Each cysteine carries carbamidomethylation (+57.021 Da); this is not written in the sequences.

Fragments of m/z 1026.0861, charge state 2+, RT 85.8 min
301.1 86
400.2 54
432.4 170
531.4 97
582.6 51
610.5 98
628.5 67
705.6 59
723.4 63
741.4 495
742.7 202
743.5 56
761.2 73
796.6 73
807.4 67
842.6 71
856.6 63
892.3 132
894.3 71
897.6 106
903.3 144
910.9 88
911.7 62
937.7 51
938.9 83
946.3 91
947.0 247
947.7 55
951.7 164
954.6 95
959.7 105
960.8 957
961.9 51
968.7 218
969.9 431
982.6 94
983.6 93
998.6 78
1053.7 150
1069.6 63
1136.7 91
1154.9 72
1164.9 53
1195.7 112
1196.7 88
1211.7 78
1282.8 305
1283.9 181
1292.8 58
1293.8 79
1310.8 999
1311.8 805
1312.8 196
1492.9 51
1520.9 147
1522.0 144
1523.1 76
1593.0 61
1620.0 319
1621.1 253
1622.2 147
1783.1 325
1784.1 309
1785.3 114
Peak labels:
1310.8,b12
960.8,b17(2+)
1311.8,y12
741.4,y6
1783.1,b16
1620.0,b15
1784.1,b16 iso1
1282.8,a12
1621.1,b15 iso1
968.7,y17(2+)
1312.8,y12 iso1
432.4,y3
951.7,b17-18(2+)
1053.7,b9
1520.9,b14
1522.0,b14 iso1
892.3,b16(2+)
897.6,y8
959.7,y17-18(2+)
531.4,y4
954.6,a8
982.6,b8
1136.7,b10-18
998.6,y9
1211.7,b11
761.2,b14(2+)
1154.9,b10
1069.6,y10
1292.8,b12-18
1164.9,y11-18
Putative peptide: DQIVKRELATGVPIVYHL (99%)
Molecular formula: C94H155N25O26 | Mass error: +0.1 ppm | Share of listed intensity explained: 68% | Bond coverage: 11 of 17 | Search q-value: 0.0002 | Protein's organism: Schizosaccharomyces pombe | Neutral mass: 2050.158 Da | Residues whose order the peaks leave open: Q2-R6, E7-L8, P13-I14

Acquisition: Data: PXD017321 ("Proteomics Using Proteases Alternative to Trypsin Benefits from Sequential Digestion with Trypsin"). Sample species: Schizosaccharomyces pombe OY26. Experimental condition: strain: oy26; material: whole cell lysate; extract: in-gel digest with AspN. Protease for the digest: Asp-N. Instrument: LTQ Orbitrap Elite; fragmentation: CID. Expect fragment mass errors of up to 0.5 m/z.